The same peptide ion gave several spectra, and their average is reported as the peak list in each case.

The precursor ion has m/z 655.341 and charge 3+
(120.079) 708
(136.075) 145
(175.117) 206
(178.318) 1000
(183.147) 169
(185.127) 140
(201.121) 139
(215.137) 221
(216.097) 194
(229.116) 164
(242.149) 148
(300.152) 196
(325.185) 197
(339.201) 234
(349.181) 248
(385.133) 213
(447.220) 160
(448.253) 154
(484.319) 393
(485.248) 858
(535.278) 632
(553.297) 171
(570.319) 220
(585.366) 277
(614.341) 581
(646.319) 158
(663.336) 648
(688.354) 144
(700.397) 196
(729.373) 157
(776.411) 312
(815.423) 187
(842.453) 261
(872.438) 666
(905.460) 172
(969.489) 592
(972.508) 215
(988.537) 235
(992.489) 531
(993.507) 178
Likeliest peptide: IADFLQANVSELQSVSSR
Assignment confidence: 99%
Chemical formula: C84H138N24O30; Calculated monoisotopic mass: 1963.0011 Da; Protein: HTH-type transcriptional regulator MurR (murR, P77245); Organism: Escherichia coli; Stretches of unproven order: I1-A2, L5-Q6, A7-V9, S14-V15
Fragment annotation:
  175.117 y1+
  349.181 y3+
  535.278 y5+
  663.336 y6+
  776.411 y7+
  905.460 y8+
  992.489 y9+
  185.127 b2+
  300.152 b3+
  447.220 b4+
  688.354 b6+
  972.508 b9+
  120.079 immonium F
  993.507 y9+ M+1

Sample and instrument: Source species: Escherichia coli. Note that fragmentation was by HCD.